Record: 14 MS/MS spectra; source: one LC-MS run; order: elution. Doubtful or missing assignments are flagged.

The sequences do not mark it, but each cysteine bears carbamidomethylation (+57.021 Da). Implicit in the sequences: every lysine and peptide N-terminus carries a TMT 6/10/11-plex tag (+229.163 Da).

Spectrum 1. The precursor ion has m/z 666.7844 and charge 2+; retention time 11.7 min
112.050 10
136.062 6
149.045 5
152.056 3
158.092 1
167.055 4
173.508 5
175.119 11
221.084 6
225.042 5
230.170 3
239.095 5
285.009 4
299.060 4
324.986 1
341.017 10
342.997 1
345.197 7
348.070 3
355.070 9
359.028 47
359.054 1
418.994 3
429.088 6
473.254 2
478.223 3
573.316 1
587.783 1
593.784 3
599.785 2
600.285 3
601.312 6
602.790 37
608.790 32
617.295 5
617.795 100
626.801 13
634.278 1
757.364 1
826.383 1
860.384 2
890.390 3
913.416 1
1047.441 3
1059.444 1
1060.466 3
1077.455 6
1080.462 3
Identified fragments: 175.119 (y1 +R) | 478.223 (y4 +SSE) | 345.197 (b1 +D) | 473.254 (b2 +Q) | 601.312 (b3 +Q) | 158.092 (y1-NH3) | 634.278 (y6-H3PO4) | 890.390 (y8-H3PO4) | 757.364 (b5-H3PO4) | 1060.466 (b8-H3PO4) | 573.316 (a3) | 617.795 (parent-H3PO4++) | 230.170 (intact tag)
Sequence: DQQS[Phospho]SSSER (weak, 50%); else DQQSS[Phospho]SSER (weak, 45%)
Protein: Serine/arginine repetitive matrix protein 2 (SRRM2, Q9UQ35)
Neutral mass: 1331.554 Da

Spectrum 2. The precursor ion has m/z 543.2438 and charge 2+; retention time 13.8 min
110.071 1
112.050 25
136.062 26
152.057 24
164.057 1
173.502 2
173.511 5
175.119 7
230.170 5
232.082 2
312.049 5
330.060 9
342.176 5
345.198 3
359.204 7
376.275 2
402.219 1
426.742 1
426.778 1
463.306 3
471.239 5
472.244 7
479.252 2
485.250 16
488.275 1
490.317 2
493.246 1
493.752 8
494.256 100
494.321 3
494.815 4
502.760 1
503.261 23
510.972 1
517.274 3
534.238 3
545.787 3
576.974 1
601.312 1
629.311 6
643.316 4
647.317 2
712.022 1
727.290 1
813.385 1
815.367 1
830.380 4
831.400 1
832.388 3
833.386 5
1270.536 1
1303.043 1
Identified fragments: 175.119 (y1 +R) | 359.204 (y3 +PS) | 517.274 (y5 +GT) | 345.198 (b1 +D) | 402.219 (b2 +G) | 727.290 (b5 +S[Phospho]GT) | 342.176 (y3-NH3) | 643.316 (y7-H3PO4) | 471.239 (b3-H3PO4) | 629.311 (b5-H3PO4) | 494.256 (parent-H3PO4++) | 534.238 (parent-H2O++) | 230.170 (intact tag)
Sequence: DGS[Phospho]GTPSR (strong, 95%)
Protein: Serine/arginine repetitive matrix protein 2 (SRRM2, Q9UQ35)
Neutral mass: 1084.473 Da

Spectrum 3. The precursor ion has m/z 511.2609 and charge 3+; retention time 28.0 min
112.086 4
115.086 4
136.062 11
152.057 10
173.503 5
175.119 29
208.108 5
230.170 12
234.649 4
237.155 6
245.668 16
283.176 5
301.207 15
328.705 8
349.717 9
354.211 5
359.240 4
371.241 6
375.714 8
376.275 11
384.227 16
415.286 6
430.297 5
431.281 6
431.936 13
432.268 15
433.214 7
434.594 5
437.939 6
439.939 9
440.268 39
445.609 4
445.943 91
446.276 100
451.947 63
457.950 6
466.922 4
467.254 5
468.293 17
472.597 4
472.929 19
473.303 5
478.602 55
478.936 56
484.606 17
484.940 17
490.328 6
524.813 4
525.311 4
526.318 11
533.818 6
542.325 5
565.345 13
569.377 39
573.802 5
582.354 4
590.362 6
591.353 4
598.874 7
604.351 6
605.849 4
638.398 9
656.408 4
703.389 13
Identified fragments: 175.119 (y1 +R) | 359.240 (y3 +AI) | 569.377 (y5 +PL) | 473.303 (b2 +SR) | 237.155 (b2++) | 638.398 (y6-H3PO4) | 542.325 (b3-H3PO4) | 349.717 (b4-H3PO4++) | 433.214 (b5-H3PO4++) | 573.802 (b8-H3PO4++) | 478.602 (parent-H3PO4+++) | 112.086 (imm(R-NH3)) | 230.170 (intact tag) | 478.936 (parent-H3PO4+++ isotope)
Sequence: SRS[Phospho]RS[Phospho]PLAIR (strong, 90%); else S[Phospho]RSRS[Phospho]PLAIR (very weak, 5%)
Protein: Serine/arginine repetitive matrix protein 2 (SRRM2, Q9UQ35)
Neutral mass: 1530.761 Da

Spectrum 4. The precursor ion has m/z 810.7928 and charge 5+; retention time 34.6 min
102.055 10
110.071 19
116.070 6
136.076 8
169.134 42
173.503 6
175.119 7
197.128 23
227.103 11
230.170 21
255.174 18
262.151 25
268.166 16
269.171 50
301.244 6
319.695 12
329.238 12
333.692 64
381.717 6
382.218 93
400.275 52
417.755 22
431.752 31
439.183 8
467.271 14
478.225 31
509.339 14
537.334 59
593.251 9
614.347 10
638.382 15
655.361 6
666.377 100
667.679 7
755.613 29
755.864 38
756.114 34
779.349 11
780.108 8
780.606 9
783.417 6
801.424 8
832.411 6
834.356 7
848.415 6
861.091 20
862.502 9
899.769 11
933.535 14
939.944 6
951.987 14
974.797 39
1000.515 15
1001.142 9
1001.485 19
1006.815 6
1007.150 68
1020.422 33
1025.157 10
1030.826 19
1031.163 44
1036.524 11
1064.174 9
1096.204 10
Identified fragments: 175.119 (y1 +R) | 262.151 (y2 +S) | 478.225 (y4 +SE) | 593.251 (y5 +D) | 329.238 (b1 +V) | 400.275 (b2 +A) | 537.334 (b3 +H) | 269.171 (b3++) | 666.377 (b4 +E) | 333.692 (b4++) | 382.218 (b5++ +P) | 862.502 (b6 +V) | 431.752 (b6++) | 933.535 (b7 +A) | 467.271 (b7++) | 834.356 (y8-H3PO4) | 1020.422 (y10-H3PO4) | 939.944 (y16-H3PO4++) | 301.244 (a1) | 509.339 (a3) | 638.382 (a4) | 169.134 (int(PV-CO)) | 197.128 (int(PV)) | 227.103 (int(EP)) | 268.166 (int(PVA)) | 439.183 (int(PPED)) | 102.055 (imm(E)) | 110.071 (imm(H)) | 230.170 (intact tag)
Sequence: VAHEPVAPPEDKESESEAKVDGETAS[Phospho]DSESR (moderate, 65%); else VAHEPVAPPEDKESESEAKVDGET[Phospho]ASDSESR (very weak, 25%)
Protein: Phosphatidate cytidylyltransferase 2 (CDS2, O95674)
Neutral mass: 4048.928 Da

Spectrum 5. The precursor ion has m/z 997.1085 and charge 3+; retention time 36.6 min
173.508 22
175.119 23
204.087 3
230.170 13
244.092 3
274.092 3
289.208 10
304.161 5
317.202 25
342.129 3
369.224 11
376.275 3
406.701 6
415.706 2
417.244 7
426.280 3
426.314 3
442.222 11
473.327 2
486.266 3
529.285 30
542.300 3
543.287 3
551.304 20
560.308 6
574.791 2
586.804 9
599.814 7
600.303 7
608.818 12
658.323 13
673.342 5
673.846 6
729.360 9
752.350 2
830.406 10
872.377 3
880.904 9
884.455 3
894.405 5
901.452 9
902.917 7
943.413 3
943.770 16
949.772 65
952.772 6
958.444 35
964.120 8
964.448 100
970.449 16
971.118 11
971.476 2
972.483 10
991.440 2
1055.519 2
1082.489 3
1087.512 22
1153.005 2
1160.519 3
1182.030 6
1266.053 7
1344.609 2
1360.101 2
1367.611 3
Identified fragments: 175.119 (y1 +R) | 304.161 (y2 +E) | 417.244 (y3 +L) | 317.202 (b1 +S) | 529.285 (b3 +PD) | 658.323 (b4 +E) | 729.360 (b5 +A) | 830.406 (b6 +T) | 901.452 (b7 +A) | 972.483 (b8 +A) | 1087.512 (b9 +D) | 1344.609 (b11 +QE) | 1153.005 (b20++) | 486.266 (y4-H3PO4) | 551.304 (y10-H3PO4++) | 608.818 (y11-H3PO4++) | 902.917 (y16-H3PO4++) | 1182.030 (y22-H3PO4++) | 289.208 (a1) | 964.448 (parent-H3PO4+++) | 991.440 (parent-NH3+++) | 244.092 (int(DQ)) | 342.129 (int(PDE)) | 230.170 (intact tag)
Sequence: SPDEATAADQESEDDLSASRTS[Phospho]LER (moderate, 65%); else SPDEATAADQESEDDLS[Phospho]ASRTSLER (very weak, 15%); else SPDEATAADQESEDDLSAS[Phospho]RTSLER (very weak, 10%); else SPDEATAADQESEDDLSASRT[Phospho]SLER (very weak, 5%)
Protein: FERM, ARHGEF and pleckstrin domain-containing protein 1 (FARP1, Q9Y4F1)
Neutral mass: 2988.304 Da

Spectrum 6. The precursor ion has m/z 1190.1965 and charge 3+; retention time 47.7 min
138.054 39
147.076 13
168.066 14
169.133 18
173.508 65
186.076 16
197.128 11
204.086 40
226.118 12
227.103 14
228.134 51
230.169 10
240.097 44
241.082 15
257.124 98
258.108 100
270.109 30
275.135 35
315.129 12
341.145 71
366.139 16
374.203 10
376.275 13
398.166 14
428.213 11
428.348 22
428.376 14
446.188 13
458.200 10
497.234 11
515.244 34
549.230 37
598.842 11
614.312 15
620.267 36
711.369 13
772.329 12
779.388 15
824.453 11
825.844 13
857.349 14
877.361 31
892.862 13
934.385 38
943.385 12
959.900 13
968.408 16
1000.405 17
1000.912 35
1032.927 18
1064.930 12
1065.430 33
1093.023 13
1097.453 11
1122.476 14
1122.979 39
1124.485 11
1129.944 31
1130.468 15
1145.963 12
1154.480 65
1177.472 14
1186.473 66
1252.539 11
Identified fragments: 147.076 (y1 +Q) | 275.135 (y2 +Q) | 374.203 (y3 +V) | 779.388 (b5) | 857.349 (b12++) | 892.862 (b13++ +A) | 943.385 (b14++ +T) | 1000.405 (b15++ +N) | 1064.930 (b16++ +E) | 1186.473 (b18++ +EN) | 257.124 (y2-H2O) | 258.108 (y2-NH3) | 1124.485 (b8-CH4SO) | 934.385 (b14-H2O++) | 1177.472 (b18-H2O++) | 315.129 (int(GEQ)) | 341.145 (int(ENP)) | 428.213 (int(GEQI)) | 230.169 (intact tag) | 1000.912 (b15++ isotope)
Sequence: GNSYQM[Oxidation]M[Oxidation]DHLDCATNEENPVISGEQIVQQ (strong, 90%)
Protein: Signal peptide peptidase-like 2A (SPPL2A, Q8TCT8)
Neutral mass: 3567.568 Da

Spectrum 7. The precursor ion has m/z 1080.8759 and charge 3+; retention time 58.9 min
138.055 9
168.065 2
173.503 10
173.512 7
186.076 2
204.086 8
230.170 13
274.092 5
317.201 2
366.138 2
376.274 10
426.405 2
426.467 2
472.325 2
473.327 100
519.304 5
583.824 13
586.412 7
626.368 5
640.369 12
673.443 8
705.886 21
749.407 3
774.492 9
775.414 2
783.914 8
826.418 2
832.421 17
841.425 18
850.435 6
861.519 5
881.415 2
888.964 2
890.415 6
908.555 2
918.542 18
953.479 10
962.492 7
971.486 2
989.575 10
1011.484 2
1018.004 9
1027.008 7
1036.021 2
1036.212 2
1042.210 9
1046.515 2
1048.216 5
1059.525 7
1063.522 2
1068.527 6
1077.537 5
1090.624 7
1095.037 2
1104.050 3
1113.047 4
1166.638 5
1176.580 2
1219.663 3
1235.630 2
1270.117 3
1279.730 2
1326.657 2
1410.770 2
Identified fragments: 376.274 (y1 +K) | 473.327 (y2 +P) | 586.412 (y3 +I) | 673.443 (y4 +S) | 774.492 (y5 +T) | 861.519 (y6 +S) | 918.542 (y7 +G) | 989.575 (y8 +A) | 1090.624 (y9 +T) | 1219.663 (y10 +E) | 317.201 (b1 +S) | 908.555 (b4 +FSK) | 519.304 (b5++ +E) | 1166.638 (b6 +E) | 583.824 (b6++) | 1279.730 (b7 +L) | 640.369 (b7++) | 1410.770 (b8 +M) | 705.886 (b8++) | 749.407 (b9++ +S) | 890.415 (b11++ +S[Phospho]D) | 1011.484 (b13++ +LE) | 783.914 (b10-H3PO4++) | 841.425 (b11-H3PO4++) | 881.415 (b11-H2O++) | 962.492 (b13-H3PO4++) | 1027.008 (b14-H3PO4++) | 1077.537 (b15-H3PO4++) | 1113.047 (b16-H3PO4++) | 1048.216 (parent-H3PO4+++) | 230.170 (intact tag)
Sequence: SFSKEELMSS[Phospho]DLEETAGSTSIPK (strong, 85%); else SFSKEELMS[Phospho]SDLEETAGSTSIPK (very weak, 15%)
Protein: Nucleolar protein 56 (NOP56, O00567)
Neutral mass: 3239.606 Da

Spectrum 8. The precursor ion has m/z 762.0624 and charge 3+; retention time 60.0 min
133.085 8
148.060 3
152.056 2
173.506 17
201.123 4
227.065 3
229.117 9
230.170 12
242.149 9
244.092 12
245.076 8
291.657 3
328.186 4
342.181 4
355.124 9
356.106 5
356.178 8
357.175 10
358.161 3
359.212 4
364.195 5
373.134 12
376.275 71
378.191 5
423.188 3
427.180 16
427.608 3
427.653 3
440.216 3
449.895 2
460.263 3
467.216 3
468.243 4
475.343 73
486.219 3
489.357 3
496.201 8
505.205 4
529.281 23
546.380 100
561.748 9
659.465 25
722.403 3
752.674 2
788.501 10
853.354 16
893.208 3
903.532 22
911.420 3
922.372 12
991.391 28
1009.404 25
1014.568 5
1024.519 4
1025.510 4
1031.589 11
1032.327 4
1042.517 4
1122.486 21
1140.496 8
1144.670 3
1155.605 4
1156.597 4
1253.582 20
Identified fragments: 376.275 (y1 +K) | 475.343 (y2 +V) | 546.380 (y3 +A) | 659.465 (y4 +I) | 788.501 (y5 +E) | 903.532 (y6 +D) | 1031.589 (y7 +Q) | 1144.670 (y8 +I) | 359.212 (b1 +E) | 460.263 (b2 +T) | 853.354 (b5 +S[Phospho]PE) | 1140.496 (b8 +SSL) | 1253.582 (b9 +I) | 1014.568 (y7-NH3) | 529.281 (b3-H3PO4) | 922.372 (b6-H2O) | 1009.404 (b7-H2O) | 1042.517 (b8-H3PO4) | 1122.486 (b8-H2O) | 1155.605 (b9-H3PO4) | 201.123 (int(SL)) | 227.065 (int(DE-H2O)) | 242.149 (int(IQ)) | 244.092 (int(QD)) | 245.076 (int(DE)) | 355.124 (int(QDE-H2O)) | 357.175 (int(IQD)) | 358.161 (int(DEI)) | 373.134 (int(QDE)) | 486.219 (int(IQDE)) | 230.170 (intact tag)
Sequence: ETS[Phospho]PESSLIQDEIAVK (very strong, 98%)
Protein: Microtubule-associated protein 2 (MAP2, P11137)
Neutral mass: 2283.165 Da

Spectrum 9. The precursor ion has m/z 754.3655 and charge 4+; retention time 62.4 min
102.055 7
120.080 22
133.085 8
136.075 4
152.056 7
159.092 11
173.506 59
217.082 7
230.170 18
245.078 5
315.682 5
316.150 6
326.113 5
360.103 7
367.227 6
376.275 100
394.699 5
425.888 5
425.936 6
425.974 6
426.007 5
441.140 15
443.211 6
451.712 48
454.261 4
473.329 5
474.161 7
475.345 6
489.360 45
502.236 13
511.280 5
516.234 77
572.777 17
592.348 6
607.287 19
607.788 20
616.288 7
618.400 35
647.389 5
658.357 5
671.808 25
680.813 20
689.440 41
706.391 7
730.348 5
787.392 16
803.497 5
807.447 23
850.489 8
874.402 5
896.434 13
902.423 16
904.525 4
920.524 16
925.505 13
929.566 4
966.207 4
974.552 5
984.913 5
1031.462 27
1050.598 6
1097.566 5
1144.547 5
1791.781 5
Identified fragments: 376.275 (y1 +K) | 489.360 (y2 +L) | 618.400 (y3 +E) | 689.440 (y4 +A) | 904.525 (y6 +SQ) | 367.227 (b1 +H) | 454.261 (b2 +S) | 511.280 (b3 +G) | 658.357 (b4 +F) | 787.392 (b5 +E) | 902.423 (b6 +D) | 451.712 (b6++) | 1031.462 (b7 +E) | 516.234 (b7++) | 1144.547 (b8 +L) | 572.777 (b8++) | 616.288 (b9++ +S) | 680.813 (b10++ +E) | 730.348 (b11++ +V) | 607.287 (b9-H2O++) | 671.808 (b10-H2O++) | 217.082 (int(SE)) | 245.078 (int(ED)) | 316.150 (int(SEV)) | 102.055 (imm(E)) | 120.080 (imm(F)) | 230.170 (intact tag) | 607.788 (b9-H2O++ isotope)
Sequence: HSGFEDELSEVLENQS[Phospho]SQAELK (moderate, 80%); else HSGFEDELS[Phospho]EVLENQSSQAELK (very weak, 10%); else HSGFEDELSEVLENQSS[Phospho]QAELK (very weak, 5%)
Protein: Chromogranin-A (CHGA, P10645)
Neutral mass: 3013.433 Da

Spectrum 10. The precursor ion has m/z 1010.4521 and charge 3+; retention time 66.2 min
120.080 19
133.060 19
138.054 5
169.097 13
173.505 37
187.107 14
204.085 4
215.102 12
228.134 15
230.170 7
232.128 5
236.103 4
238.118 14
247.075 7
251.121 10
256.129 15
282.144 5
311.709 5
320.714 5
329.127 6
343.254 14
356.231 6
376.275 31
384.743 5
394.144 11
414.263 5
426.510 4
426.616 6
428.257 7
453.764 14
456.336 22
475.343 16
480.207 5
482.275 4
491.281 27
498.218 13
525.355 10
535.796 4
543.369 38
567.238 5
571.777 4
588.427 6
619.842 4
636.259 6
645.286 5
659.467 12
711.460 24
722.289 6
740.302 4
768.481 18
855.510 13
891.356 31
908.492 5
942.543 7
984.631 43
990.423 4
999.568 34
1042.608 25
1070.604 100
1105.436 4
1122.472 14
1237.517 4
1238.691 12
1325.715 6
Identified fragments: 133.060 (y1 +N) | 232.128 (y2 +V) | 1122.472 (y10) | 343.254 (b1 +L) | 456.336 (b2 +L) | 543.369 (b3 +S) | 711.460 (b5 +PA) | 768.481 (b6 +G) | 855.510 (b7 +S) | 942.543 (b8 +S) | 999.568 (b9 +G) | 1070.604 (b10 +A) | 1238.691 (b12 +PA) | 1325.715 (b13 +S) | 215.102 (y2-NH3) | 1105.436 (y10-NH3) | 525.355 (b3-H2O) | 1042.608 (a10) | 169.097 (int(PA)) | 238.118 (int(SPA-H2O)) | 247.075 (int(MD)) | 256.129 (int(SPA)) | 282.144 (int(PPS)) | 329.127 (int(PAC)) | 394.144 (int(FMD)) | 498.218 (int(PPSSE)) | 645.286 (int(PPSSEF)) | 120.080 (imm(F)) | 230.170 (intact tag)
Sequence: LLSPAGSSGAPASPACSS[Phospho]PPSSEFMDVN (moderate, 70%); else LLSPAGSSGAPASPACS[Phospho]SPPSSEFMDVN (very weak, 20%); else LLSPAGSSGAPAS[Phospho]PACSSPPSSEFMDVN (very weak, 10%)
Protein: Ubiquitin carboxyl-terminal hydrolase 11 (USP11, P51784)
Neutral mass: 3028.334 Da

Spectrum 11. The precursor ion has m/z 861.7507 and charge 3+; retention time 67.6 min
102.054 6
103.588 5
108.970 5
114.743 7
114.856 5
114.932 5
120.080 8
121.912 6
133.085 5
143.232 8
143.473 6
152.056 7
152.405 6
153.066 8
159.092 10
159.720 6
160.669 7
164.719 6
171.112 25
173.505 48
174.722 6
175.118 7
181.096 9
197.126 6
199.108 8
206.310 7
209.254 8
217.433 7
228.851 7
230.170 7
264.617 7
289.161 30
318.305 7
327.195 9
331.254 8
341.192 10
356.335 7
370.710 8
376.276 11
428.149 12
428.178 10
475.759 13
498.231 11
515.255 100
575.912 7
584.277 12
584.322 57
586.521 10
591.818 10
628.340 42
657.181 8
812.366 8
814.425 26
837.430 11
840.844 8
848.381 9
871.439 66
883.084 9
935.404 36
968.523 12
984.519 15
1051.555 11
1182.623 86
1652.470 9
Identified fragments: 175.118 (y1 +R) | 289.161 (y2 +N) | 515.255 (y4 +PE) | 628.340 (y5 +L) | 814.425 (y6 +W) | 871.439 (y7 +G) | 984.519 (y8 +L) | 1182.623 (y10 +PT) | 591.818 (y10++) | 498.231 (y4-NH3) | 584.322 (b4-H3PO4) | 848.381 (b6-H2O) | 935.404 (b7-H2O) | 968.523 (b8-H3PO4) | 171.112 (int(LG)) | 181.096 (int(PT-H2O)) | 199.108 (int(PT)) | 102.054 (imm(E)) | 159.092 (imm(W)) | 230.170 (intact tag)
Sequence: GDLS[Phospho]PSSLTSM[Oxidation]PTLGWLPENR (very strong, 99%)
Protein: Microtubule organization protein AKNA (AKNA, Q7Z591)
Neutral mass: 2582.230 Da

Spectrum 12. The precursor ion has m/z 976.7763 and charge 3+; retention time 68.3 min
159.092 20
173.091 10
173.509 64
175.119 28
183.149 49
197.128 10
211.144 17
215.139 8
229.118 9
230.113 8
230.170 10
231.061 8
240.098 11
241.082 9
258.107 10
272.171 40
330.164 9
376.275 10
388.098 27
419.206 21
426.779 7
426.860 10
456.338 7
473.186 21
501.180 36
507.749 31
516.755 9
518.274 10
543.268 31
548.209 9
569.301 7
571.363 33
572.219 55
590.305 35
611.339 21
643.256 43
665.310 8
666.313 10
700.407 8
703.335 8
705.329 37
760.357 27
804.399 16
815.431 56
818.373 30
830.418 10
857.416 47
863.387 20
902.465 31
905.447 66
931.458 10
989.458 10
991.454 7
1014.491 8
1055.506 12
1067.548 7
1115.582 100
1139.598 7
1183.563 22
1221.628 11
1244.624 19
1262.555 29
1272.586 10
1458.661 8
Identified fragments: 175.119 (y1 +R) | 590.305 (y4 +QTW) | 705.329 (y5 +D) | 804.399 (y6 +V) | 905.447 (y7 +T) | 1115.582 (y9 +PI) | 1244.624 (y10 +E) | 456.338 (b2 +IL) | 571.363 (b3 +D) | 700.407 (b4 +E) | 815.431 (b5 +D) | 902.465 (b6 +S) | 1272.586 (b9-H3PO4) | 1458.661 (b11-H3PO4) | 473.186 (int(LDED)) | 159.092 (imm(W)) | 230.170 (intact tag)
Sequence: ILDEDSWS[Phospho]DGEQEPITVDQTWR (strong, 95%)
Protein: KAT8 regulatory NSL complex subunit 2 (KANSL2, Q9H9L4)
Neutral mass: 2927.307 Da

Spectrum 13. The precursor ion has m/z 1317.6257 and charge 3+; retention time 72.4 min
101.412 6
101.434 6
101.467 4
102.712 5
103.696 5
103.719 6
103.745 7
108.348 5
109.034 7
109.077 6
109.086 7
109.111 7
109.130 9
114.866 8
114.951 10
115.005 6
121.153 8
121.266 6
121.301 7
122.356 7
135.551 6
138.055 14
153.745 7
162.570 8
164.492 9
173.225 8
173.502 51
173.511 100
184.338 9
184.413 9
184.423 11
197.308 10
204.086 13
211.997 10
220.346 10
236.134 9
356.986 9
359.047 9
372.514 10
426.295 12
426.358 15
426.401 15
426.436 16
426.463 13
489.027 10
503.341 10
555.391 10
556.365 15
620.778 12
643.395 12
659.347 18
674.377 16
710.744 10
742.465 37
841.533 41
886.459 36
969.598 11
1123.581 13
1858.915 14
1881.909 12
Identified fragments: 674.377 (y6) | 886.459 (y8 +PD) | 556.365 (b3 +QVV) | 643.395 (b4 +S) | 742.465 (b5 +V) | 841.533 (b6 +V) | 969.598 (b7 +Q) | 1123.581 (y11-H3PO4) | 659.347 (y13-H3PO4++)
Sequence: QVVSVVQDEEVGLPFEASPES[Phospho]PPPAS[Phospho]PDGVTEIR (weak, 50%); else QVVSVVQDEEVGLPFEAS[Phospho]PESPPPAS[Phospho]PDGVTEIR (very weak, 35%)
Protein: Protein Niban 2 (NIBAN2, Q96TA1)
Neutral mass: 3949.855 Da

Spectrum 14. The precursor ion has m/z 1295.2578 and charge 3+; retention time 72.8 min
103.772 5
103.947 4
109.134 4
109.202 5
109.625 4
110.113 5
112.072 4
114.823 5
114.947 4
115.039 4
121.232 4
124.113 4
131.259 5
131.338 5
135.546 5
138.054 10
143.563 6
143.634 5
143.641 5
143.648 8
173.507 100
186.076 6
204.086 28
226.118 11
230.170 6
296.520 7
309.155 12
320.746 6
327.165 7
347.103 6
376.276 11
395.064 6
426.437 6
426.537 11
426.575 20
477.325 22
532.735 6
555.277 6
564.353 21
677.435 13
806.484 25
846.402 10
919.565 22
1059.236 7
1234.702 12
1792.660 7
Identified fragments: 376.276 (y1 +K) | 477.325 (y2 +T) | 564.353 (y3 +S) | 677.435 (y4 +L) | 806.484 (y5 +E) | 919.565 (y6 +I) | 1234.702 (y9 +DSL) | 846.402 (b6) | 309.155 (int(PQT-H2O)) | 327.165 (int(PQT)) | 555.277 (int(PQTID)) | 230.170 (intact tag)
Sequence: EAEGTEEGGEEEDDEEMDPQTIDSLIELSTK (strong, 90%)
Protein: Neurosecretory protein VGF (VGF, O15240)
Neutral mass: 3882.752 Da

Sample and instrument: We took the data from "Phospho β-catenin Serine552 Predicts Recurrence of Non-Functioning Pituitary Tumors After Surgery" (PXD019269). The sample comes from Homo sapiens. SDS lysis of frozen tumour tissue, pooling per subgroup, trypsin digestion, TMT 4-plex labelling, basic pH RP fractionation into 12 fractions, TiO2 phosphopeptide enrichment; nanoLC-MS/MS on Orbitrap Fusion/Velos, HCD, data-dependent. The digesting enzyme was trypsin. The fragmentation method was HCD.